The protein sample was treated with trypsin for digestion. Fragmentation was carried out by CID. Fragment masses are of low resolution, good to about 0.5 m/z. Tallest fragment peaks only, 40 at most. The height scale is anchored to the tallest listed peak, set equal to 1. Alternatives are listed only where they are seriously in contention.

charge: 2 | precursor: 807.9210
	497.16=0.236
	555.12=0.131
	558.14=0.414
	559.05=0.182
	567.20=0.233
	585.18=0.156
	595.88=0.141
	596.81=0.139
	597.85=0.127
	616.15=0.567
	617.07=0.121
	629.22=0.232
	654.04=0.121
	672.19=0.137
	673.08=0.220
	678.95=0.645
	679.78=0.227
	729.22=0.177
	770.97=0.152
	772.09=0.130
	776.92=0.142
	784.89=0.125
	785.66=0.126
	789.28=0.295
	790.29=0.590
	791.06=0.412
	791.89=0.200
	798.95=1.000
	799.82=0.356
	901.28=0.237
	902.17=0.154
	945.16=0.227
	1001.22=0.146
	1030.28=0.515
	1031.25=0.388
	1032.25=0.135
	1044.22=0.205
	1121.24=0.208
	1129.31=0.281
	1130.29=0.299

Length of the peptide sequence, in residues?
Residues: 14.

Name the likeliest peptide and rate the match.
EEVKVEVEDGNVLR
Reliability: very strong
Other candidates: none found

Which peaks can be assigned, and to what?
558.14 (y5+), 559.05 (y5+ 13C), 567.20 (b5-H2O+), 585.18 (b5+), 629.22 (y11++), 673.08 (y6+), 678.95 (y12++), 798.95 (precursor-H2O++), 901.28 (y8+), 902.17 (y8+ 13C), 1030.28 (y9+), 1031.25 (y9+ 13C), 1129.31 (y10+)

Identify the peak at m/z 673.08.
The signal at m/z 673.08 is annotated y6+: the last 6 residues (DGNVLR), charge 1+.